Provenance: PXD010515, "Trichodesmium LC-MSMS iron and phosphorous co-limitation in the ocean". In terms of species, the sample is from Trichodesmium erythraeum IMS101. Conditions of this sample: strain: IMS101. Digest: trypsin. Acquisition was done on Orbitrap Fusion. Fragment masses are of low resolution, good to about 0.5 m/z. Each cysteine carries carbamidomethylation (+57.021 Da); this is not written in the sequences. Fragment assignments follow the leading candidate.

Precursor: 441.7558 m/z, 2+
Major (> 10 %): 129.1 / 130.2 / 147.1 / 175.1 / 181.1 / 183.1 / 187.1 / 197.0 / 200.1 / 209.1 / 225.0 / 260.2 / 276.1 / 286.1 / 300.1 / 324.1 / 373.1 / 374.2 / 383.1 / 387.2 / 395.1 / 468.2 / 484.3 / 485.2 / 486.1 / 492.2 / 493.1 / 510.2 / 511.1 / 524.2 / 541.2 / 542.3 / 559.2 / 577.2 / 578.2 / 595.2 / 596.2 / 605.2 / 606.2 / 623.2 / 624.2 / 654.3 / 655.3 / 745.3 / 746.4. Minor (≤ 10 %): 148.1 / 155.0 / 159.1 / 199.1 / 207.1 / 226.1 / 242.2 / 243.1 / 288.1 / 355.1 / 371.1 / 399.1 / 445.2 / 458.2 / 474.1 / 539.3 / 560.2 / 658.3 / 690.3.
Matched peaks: y(1) +K 147.1 | y(2) +L 260.2 | y(5) +ADL 559.2 | y(6) +V 658.3 | y(7) +S 745.3 | b(2) +HS 225.0 | b(3) +V 324.1 | b(4) +A 395.1 | b(5) +D 510.2 | b(6) +L 623.2 | y(1)-H2O 129.1 | y(2)-H2O 242.2 | y(2)-NH3 243.1 | b(2)-H2O 207.1 | b(5)-H2O 492.2 | b(6)-H2O 605.2 | a(2) 197.0 | y(3) or y(7)^2+ 373.1 | b(5)-H2O isotope 493.1 | b(5) isotope 511.1 | b(6)-H2O isotope 606.2 | b(6) isotope 624.2
Likeliest peptide: HSVADLLK, 99%
Modified residues: none; Mass error: -0.0 ppm; Protein match: Ferritin and Dps (Tery_2787, Q110V6); Protein positions: 87-94; Species: Trichodesmium erythraeum; Observed mass: 881.497 Da